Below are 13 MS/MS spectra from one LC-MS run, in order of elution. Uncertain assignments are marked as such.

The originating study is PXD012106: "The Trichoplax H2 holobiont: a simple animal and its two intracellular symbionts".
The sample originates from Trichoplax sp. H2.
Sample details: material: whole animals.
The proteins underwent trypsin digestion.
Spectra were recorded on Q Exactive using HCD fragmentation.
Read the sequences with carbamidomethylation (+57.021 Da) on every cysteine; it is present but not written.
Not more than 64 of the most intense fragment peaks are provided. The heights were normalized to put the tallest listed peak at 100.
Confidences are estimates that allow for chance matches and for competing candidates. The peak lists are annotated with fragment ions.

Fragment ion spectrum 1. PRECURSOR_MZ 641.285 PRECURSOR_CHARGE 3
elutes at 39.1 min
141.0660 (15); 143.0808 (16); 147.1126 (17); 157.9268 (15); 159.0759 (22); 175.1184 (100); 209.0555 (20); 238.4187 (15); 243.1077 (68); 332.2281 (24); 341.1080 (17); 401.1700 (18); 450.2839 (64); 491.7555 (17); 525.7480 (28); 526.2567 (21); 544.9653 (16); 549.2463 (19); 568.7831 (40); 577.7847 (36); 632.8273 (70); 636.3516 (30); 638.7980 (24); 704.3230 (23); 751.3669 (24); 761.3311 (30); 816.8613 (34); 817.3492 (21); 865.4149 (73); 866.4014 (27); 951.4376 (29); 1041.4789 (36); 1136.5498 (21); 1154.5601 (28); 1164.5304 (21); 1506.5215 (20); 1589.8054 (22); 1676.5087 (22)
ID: no peptide assigned

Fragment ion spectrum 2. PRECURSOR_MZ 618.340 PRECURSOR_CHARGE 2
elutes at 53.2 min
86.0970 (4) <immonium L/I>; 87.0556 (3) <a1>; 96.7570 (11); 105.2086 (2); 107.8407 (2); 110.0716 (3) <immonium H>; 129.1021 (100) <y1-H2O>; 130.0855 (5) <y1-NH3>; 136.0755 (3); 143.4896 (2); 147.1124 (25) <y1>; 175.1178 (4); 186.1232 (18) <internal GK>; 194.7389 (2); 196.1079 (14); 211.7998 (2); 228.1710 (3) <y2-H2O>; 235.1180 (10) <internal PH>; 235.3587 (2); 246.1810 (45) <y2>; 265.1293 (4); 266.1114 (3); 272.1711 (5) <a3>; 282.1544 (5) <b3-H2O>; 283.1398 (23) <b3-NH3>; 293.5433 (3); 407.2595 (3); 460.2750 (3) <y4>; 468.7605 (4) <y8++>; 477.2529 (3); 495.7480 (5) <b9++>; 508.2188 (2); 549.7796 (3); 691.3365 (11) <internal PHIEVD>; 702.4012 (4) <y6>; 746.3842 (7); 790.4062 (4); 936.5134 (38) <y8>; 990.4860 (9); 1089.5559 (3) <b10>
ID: NGKPHIEVDVK, strong, 85%; alternatively other, very weak, 15%

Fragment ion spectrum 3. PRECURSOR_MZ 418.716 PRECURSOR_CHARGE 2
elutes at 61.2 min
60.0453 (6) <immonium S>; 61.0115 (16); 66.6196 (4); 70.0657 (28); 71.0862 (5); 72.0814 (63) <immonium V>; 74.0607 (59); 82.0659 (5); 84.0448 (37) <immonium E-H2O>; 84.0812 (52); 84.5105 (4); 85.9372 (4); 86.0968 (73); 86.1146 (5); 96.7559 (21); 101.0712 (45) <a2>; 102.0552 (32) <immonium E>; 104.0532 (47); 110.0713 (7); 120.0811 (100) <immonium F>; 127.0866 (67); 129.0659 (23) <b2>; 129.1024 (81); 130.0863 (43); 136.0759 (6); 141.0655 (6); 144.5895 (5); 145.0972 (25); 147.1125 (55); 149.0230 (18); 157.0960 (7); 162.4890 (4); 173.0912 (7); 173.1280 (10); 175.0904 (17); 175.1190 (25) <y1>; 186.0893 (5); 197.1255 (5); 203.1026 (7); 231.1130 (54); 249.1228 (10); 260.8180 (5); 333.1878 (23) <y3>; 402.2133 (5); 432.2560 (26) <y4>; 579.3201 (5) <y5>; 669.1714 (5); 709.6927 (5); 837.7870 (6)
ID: GAEFVSAR, strong, 85%; alternatively other, very weak, 15%

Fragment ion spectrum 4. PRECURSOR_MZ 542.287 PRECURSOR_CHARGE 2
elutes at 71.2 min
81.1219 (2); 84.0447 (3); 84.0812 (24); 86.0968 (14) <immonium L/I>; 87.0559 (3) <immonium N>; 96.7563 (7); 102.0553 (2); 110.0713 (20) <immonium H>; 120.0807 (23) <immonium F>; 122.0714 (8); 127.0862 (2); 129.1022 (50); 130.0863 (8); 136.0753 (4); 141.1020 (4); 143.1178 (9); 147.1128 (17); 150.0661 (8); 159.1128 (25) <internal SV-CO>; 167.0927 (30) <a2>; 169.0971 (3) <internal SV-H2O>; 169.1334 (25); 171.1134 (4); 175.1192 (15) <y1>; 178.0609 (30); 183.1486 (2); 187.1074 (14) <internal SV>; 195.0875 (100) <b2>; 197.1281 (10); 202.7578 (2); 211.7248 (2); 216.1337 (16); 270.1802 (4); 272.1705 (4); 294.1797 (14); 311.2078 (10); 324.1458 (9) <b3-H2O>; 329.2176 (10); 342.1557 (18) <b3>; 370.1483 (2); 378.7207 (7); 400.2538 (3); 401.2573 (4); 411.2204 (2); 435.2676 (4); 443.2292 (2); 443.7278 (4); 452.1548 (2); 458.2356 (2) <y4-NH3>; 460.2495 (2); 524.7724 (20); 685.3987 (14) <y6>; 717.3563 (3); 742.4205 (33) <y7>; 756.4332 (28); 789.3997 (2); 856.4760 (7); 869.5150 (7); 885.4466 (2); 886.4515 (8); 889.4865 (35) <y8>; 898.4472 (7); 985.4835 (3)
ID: GHFGPINSVR, moderate, 65%; alternatively other, very weak, 35%

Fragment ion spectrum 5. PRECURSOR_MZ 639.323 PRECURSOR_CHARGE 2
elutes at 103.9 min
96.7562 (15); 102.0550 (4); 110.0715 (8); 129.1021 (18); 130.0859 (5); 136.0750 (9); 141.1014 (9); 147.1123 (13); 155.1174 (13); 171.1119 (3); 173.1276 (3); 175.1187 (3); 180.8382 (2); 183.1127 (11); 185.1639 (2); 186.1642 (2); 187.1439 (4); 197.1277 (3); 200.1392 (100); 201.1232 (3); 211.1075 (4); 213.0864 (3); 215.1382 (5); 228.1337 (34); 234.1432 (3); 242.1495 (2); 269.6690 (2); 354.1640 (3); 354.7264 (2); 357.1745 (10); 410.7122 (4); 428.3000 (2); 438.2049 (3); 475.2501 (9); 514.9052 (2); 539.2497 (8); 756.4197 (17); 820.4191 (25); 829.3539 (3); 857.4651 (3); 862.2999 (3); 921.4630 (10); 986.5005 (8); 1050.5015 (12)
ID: unknown

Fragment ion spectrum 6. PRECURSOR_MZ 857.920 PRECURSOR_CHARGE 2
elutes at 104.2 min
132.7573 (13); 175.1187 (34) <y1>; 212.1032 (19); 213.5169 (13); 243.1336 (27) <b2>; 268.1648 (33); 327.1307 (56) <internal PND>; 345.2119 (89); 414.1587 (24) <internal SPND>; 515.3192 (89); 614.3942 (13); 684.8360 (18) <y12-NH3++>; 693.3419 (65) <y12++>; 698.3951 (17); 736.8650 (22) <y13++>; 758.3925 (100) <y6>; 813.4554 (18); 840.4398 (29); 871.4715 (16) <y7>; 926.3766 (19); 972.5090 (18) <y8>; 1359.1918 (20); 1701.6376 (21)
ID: LESPNDSTINNNQIR, strong, 90%

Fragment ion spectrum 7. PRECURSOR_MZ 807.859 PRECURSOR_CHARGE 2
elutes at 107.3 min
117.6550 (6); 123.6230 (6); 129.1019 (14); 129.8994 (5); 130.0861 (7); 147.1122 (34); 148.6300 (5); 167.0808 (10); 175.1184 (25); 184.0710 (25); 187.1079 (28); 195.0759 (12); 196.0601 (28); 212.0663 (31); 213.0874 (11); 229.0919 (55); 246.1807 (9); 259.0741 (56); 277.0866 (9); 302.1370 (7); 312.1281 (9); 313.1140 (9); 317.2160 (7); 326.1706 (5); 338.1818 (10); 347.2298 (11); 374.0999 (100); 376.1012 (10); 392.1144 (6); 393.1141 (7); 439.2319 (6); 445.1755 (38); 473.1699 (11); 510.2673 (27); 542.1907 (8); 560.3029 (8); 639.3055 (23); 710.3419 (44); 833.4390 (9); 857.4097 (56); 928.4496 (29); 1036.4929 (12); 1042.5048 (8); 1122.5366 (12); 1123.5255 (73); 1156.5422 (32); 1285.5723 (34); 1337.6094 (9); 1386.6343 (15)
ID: not identified

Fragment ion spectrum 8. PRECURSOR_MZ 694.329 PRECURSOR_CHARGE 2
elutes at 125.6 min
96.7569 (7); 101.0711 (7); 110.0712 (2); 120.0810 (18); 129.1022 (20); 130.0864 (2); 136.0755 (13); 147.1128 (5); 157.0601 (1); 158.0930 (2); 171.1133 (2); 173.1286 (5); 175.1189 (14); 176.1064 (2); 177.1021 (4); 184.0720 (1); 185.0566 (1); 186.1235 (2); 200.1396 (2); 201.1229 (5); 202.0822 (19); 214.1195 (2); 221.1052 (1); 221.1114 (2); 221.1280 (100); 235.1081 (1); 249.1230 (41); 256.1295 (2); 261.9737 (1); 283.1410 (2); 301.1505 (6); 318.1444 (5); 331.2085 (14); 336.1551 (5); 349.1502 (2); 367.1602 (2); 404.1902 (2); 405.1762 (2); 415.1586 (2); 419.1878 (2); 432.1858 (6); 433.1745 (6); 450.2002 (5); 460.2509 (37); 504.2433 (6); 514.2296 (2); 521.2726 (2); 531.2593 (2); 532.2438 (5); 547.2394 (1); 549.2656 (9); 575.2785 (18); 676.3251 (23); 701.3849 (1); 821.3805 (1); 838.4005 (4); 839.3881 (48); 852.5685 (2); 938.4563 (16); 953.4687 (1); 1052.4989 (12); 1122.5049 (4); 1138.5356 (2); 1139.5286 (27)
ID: no reliable match

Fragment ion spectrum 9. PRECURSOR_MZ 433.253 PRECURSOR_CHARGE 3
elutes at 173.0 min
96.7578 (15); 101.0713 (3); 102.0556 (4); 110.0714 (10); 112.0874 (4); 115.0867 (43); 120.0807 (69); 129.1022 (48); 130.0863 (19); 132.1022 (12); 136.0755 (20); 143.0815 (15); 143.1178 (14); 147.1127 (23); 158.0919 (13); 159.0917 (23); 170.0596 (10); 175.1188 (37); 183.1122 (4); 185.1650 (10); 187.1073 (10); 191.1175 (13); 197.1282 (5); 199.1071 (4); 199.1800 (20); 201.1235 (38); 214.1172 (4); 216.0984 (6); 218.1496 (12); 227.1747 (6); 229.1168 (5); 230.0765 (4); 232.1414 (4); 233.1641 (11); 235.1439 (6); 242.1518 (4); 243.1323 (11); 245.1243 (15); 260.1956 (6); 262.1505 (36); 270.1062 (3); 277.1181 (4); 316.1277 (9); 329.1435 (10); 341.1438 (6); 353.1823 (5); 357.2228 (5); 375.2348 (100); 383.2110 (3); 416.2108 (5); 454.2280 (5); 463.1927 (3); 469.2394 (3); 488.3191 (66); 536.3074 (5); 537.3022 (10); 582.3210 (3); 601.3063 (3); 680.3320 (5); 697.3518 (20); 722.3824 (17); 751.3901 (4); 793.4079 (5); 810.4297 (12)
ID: no peptide assigned

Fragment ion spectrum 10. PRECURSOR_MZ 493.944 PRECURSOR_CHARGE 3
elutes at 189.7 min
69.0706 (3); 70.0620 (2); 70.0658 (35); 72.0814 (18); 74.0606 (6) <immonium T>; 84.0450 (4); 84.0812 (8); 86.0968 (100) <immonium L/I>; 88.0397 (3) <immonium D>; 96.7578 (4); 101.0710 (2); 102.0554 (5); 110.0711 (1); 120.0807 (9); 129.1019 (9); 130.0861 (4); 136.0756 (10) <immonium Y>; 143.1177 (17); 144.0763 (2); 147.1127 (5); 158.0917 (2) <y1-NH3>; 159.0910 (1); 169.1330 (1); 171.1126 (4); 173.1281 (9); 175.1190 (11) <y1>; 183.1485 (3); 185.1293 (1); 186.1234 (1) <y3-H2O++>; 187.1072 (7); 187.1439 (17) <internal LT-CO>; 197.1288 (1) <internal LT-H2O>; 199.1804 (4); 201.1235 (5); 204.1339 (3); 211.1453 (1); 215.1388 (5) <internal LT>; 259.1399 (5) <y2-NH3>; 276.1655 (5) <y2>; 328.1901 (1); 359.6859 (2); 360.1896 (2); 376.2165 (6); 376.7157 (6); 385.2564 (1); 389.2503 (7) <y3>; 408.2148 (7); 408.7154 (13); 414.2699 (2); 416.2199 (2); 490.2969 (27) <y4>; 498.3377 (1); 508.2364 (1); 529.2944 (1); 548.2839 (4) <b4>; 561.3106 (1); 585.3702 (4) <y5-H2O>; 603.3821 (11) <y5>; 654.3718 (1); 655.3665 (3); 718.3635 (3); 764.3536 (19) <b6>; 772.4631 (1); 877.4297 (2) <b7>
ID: IRYDTDILTITR, very strong, 98%

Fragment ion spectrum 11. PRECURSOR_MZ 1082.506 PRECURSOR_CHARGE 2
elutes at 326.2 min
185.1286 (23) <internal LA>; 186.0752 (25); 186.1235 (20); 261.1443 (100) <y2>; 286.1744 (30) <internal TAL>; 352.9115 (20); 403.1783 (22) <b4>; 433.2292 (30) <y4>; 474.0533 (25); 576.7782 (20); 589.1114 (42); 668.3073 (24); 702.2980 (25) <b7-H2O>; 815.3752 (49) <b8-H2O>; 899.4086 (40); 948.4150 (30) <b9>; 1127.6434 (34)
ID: VSDTESTIDPSDLASNVTALE, weak, 60%; alternatively other, weak, 40%

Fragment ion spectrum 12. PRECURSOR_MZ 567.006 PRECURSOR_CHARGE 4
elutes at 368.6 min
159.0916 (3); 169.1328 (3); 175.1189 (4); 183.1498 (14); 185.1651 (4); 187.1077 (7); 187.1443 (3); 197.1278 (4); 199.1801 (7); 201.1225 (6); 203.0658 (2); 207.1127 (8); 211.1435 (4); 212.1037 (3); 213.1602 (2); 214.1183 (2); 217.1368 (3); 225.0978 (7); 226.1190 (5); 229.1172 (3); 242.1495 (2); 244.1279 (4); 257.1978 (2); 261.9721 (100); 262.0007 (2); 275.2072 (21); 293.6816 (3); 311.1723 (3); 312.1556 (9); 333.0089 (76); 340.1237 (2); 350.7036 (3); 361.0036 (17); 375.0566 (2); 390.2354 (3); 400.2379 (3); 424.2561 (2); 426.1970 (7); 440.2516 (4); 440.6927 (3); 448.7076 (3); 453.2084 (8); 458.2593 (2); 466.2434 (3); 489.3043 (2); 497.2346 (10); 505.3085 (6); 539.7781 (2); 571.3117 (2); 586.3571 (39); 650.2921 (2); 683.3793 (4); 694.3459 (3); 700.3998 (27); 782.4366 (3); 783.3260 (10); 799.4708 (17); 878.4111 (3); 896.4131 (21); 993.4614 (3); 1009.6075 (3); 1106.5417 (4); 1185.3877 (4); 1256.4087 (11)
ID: not identified

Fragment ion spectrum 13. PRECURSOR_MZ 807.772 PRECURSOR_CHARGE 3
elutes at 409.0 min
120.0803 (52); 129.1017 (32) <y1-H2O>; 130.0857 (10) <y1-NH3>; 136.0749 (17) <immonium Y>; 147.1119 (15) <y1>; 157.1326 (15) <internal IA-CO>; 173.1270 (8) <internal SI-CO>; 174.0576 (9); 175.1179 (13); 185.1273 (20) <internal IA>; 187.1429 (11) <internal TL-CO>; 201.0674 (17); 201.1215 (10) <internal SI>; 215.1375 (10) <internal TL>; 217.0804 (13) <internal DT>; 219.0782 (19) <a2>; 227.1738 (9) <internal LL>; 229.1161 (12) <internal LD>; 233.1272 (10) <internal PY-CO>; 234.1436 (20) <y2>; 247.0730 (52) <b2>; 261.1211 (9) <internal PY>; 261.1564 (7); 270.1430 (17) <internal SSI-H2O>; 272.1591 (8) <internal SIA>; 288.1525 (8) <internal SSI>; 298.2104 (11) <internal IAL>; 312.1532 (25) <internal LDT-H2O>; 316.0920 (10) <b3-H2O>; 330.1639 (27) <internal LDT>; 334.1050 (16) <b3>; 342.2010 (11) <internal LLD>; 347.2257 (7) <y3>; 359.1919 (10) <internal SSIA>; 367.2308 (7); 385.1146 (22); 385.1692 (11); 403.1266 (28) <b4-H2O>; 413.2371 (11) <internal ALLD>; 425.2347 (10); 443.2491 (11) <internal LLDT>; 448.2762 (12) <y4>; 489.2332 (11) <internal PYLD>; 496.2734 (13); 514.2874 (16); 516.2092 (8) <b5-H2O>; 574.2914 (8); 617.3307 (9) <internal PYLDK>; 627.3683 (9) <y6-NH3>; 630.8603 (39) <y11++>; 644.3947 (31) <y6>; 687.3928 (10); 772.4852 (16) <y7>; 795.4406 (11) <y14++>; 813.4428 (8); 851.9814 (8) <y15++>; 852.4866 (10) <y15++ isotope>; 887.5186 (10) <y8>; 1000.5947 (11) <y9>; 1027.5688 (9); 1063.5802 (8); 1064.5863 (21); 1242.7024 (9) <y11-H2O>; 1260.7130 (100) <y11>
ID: MDSSIALLDTLPYLDKPVTLSK via the M+1 peak, strong, 90%